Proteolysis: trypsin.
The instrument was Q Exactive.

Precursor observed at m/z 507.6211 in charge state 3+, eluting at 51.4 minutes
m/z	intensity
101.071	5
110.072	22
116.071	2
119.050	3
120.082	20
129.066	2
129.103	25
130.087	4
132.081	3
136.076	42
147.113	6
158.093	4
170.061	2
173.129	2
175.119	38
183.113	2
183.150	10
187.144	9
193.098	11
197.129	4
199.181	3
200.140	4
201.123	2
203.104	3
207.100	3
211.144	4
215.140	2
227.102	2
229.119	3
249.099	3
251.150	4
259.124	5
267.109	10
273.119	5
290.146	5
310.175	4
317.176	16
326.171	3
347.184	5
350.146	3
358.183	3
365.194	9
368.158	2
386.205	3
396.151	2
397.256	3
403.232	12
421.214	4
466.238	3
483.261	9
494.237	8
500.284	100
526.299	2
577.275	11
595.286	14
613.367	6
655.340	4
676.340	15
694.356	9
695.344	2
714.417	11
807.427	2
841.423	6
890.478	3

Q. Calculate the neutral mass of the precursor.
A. Take the m/z, subtract 1.00728, multiply what remains by 3, and you get 1519.841 Da.

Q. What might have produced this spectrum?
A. NLHETVLTLPLDR
Conf.: very high

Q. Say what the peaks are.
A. y1 (175.119); y2 (290.146); y3 (403.232); y4 (500.284); y5 (613.367); y6 (714.417); b3 (365.194); b4 (494.237); b5 (595.286); b6 (694.356); y1-NH3 (158.093); y2-NH3 (273.119); y3-NH3 (386.205); y4-NH3 (483.261); b3-H2O (347.184); b5-H2O (577.275); b6-H2O (676.340); b8-H2O (890.478); a2 (200.140); TV-CO internal (173.129); TV-H2O internal (183.113); LP-CO internal (183.150); LT-CO internal (187.144); LT-H2O internal (197.129); TV internal (201.123); LP internal (211.144); LT internal (215.140); LD internal (229.119); HE-H2O internal (249.099); LH internal (251.150); HE internal (267.109); PLD internal (326.171); HET-H2O internal (350.146); HET internal (368.158); imm. H (110.072)

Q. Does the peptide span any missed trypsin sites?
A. Zero.

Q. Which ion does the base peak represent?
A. m/z 500.284, ion y4, the last 4 residues (PLDR), charge 1+.

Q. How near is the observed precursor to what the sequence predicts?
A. Error in ppm: +3.7 (calculated m/z 507.6192).